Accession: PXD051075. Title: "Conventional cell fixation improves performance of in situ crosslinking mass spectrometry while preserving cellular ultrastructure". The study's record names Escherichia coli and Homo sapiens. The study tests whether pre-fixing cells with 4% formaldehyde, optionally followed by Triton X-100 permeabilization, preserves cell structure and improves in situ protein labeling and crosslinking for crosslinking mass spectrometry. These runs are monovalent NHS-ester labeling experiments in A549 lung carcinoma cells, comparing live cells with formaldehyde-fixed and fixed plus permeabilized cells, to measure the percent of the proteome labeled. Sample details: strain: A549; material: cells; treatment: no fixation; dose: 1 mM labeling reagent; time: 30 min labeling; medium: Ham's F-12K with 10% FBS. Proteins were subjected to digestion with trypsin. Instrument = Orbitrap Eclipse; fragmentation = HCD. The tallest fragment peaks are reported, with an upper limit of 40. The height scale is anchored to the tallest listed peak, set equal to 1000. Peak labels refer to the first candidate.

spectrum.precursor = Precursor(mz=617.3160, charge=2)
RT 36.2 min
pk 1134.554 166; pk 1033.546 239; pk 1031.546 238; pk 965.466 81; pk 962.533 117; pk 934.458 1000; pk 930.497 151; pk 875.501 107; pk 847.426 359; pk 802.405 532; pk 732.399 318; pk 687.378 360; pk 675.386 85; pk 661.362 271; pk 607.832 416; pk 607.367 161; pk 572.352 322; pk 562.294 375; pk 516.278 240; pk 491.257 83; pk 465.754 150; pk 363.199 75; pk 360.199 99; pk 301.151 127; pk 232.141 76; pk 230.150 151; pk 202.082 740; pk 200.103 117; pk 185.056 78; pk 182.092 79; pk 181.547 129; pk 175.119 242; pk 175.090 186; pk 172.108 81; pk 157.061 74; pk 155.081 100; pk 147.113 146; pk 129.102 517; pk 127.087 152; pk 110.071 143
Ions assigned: y1 = 175.119 | y2 = 232.141 | y5 = 572.352 | y6 = 687.378 | y7 = 802.405 | y8 = 930.497 | y8++ = 465.754 | y9 = 1031.546 | y9++ = 516.278 | a2 = 175.090
ID: AMTKDN[+0.9840]NLLGR (highly likely, 95%)
Elemental formula: C50H88N16O18S; Calculated mass: 1232.6183 Da; Explained intensity: 27%; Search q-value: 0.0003; Measured neutral mass: 1232.617 Da; Residues the ladder does not order: A1-M2, N7-L9